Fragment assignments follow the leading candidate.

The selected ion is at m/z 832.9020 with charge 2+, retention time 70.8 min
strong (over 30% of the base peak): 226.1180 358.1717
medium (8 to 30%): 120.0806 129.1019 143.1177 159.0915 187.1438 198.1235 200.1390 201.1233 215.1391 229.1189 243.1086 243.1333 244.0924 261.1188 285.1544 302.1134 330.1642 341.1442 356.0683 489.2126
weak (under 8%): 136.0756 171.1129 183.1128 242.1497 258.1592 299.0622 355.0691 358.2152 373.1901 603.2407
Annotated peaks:
261.1188 → y2 +QN
358.1717 → y3 +P
489.2126 → y4 +M
215.1391 → b2 +TI
330.1642 → b3 +D
243.1086 → y2-18
244.0924 → y2-17
341.1442 → y3-17
187.1438 → a2
198.1235 → internal-PQ-28
201.1233 → internal-ID-28
226.1180 → internal-PQ
229.1189 → internal-ID
302.1134 → internal-DW
120.0806 → imm(F)
159.0915 → imm(W)
Proposed peptide: TIDWVSFVEVMPQN
Match probability: 90%
Molecular formula: C76H113N17O23S
Monoisotopic mass: 1663.7916 Da
Error: -1.3 ppm
Intensity explained: 72%
Protein: ATP synthase peripheral stalk subunit d, mitochondrial (Atp5pd, Q9DCX2)
Species: Mus musculus
Neutral mass: 1663.789 Da
Specificity: one end was not made by the enzyme
Residues the ladder does not order: T1-I2, W4-V10, Q13-N14

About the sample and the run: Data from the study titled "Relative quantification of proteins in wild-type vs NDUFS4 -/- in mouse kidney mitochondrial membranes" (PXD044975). This sample is of Mus musculus origin. Kidney mitochondrial membranes (20 µg) digested with trypsin in 0.5% deoxycholate for 48 h; deoxycholate removed by ethyl acetate extraction; nano C18 reverse-phase LC, 84 min gradient; Q Exactive Plus, HCD top-10 DDA, label-free. Sample conditions: material: kidney mitochondrial membranes; genotype: wild type; health: healthy; time: age 4-5 weeks. Digestion of the proteins employed trypsin. Fragmentation mode: HCD.